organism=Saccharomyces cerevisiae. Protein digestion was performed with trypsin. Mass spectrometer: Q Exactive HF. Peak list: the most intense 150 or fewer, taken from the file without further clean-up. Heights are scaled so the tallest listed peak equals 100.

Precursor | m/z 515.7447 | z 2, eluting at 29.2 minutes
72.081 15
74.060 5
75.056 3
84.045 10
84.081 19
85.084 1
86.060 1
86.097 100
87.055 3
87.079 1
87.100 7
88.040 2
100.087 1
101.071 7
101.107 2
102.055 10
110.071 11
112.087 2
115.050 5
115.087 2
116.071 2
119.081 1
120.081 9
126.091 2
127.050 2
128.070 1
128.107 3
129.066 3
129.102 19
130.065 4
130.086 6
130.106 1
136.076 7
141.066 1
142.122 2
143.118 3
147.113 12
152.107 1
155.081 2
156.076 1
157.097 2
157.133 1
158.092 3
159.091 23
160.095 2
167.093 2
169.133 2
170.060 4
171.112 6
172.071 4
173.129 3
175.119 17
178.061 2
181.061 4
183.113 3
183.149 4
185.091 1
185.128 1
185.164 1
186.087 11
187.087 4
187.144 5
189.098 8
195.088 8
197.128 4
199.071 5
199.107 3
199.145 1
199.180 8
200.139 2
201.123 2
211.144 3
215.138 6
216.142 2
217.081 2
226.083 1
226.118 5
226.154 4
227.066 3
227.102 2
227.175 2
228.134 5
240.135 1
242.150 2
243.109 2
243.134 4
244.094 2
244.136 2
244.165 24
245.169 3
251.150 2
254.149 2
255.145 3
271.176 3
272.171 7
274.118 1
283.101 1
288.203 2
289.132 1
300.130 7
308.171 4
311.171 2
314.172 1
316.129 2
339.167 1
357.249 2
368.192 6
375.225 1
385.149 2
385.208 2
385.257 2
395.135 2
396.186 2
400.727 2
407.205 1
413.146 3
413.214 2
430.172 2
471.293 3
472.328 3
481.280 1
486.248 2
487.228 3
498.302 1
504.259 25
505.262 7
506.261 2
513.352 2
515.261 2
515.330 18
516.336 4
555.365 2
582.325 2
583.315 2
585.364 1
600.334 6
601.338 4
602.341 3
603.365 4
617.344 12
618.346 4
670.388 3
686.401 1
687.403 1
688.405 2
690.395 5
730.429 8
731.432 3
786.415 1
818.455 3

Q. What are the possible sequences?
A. EDWENLPK (99%)

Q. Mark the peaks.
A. {"84.045": "E-18 immonium", "84.081": "K-17 immonium", "85.084": "K-17 immonium 13C", "86.097": "L/I immonium", "87.055": "N immonium", "87.100": "L/I immonium 13C", "88.040": "D immonium", "101.107": "K immonium", "102.055": "a1", "129.102": "y1-18", "130.086": "y1-17", "130.106": "y1-18 13C", "147.113": "y1", "159.091": "W immonium", "160.095": "W immonium 13C", "217.081": "a2", "226.154": "y2-18", "227.066": "b2-18", "244.165": "y2", "245.169": "y2 13C", "357.249": "y3", "413.146": "b3-18", "430.172": "internal WEN", "471.293": "y4", "582.325": "y5-18", "600.334": "y5", "601.338": "y5 13C", "602.341": "y5 13C2", "786.415": "y6"}

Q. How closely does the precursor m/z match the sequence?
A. Compared with the calculated m/z (515.7456), the error amounts to -1.8 ppm.